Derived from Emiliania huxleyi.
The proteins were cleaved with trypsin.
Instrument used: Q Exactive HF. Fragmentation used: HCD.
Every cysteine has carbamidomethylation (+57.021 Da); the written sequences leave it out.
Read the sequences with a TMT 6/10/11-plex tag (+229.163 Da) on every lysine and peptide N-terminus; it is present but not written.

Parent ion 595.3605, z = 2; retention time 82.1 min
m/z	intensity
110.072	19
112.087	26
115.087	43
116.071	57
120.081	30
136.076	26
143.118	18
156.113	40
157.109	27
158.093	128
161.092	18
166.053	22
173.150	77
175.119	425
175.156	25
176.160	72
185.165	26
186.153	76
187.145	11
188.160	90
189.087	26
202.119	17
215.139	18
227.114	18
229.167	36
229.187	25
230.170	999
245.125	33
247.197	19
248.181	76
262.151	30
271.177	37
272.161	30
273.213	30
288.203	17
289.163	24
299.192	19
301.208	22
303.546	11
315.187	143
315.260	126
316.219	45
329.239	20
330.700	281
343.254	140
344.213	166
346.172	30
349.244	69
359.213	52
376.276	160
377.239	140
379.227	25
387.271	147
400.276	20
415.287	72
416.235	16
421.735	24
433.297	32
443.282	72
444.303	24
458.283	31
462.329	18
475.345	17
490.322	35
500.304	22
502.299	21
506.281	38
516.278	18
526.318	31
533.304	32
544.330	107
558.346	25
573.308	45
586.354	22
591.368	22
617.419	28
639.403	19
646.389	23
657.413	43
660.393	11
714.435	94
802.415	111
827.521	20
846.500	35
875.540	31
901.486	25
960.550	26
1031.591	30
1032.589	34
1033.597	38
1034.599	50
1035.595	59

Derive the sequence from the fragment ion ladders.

Converting the precursor at m/z 595.3605 (2+) to neutral mass gives 1188.706 Da.

Stepping through the y ions from the C-terminus, beginning from water plus a proton (19.018):
y1 175.119: +156.101 = R
y2 262.151: +87.032 = S
y 533.304: +271.153 = a gap (residues unknown)
y 646.389: +113.085 = L/I
y 846.500: +200.111 = possibly L/I + S, or T + V (order not shown)
From the last y ion to the whole peptide (MH+): 343.21 = N with the terminal +229.16

b ions read from the N-terminal end; the starting point is a proton (1.007):
b1 344.213: +343.206 = N with the terminal +229.16
b2 443.282: +99.069 = V
b3 544.330: +101.048 = T
b4 657.413: +113.083 = L/I
b5 714.435: +57.022 = G
b6 827.521: +113.086 = L/I
How far from the last b ion to MH+ minus water? 344.18 = a gap (residues unknown)

b 827.521 plus y 262.151 differs from the neutral mass plus two protons by 101.05 = T

Match: NVTIGLTSR, calculated mass 1188.703 Da. The masses do not tell L from I, so that choice is not read from the ladders.

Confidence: 99%
Fragment annotation:
230.17,tag ion
175.12,y1
344.21,b1
315.19,y6-NH3^2
158.09,y1-NH3
544.33,b3
714.44,b5
415.29,a2
443.28,b2
316.22,a1
657.41,b4
846.50,y8
245.13,y2-NH3
533.30,y5
526.32,b3-H2O
262.15,y2
272.16,int(TIG)
346.17,y3-NH3
157.11,y1-H2O
112.09,immonium R-NH3
646.39,y6
586.35,p-H2O^2
827.52,b6
639.40,b4-H2O
516.28,y5-NH3
Likely interfering peptide: ITNEDVLR/2 at m/z 594.84, with y2 288.20, y3 387.27, b2 444.30, y4 502.30, b3 558.35, b5 802.42, b6 901.49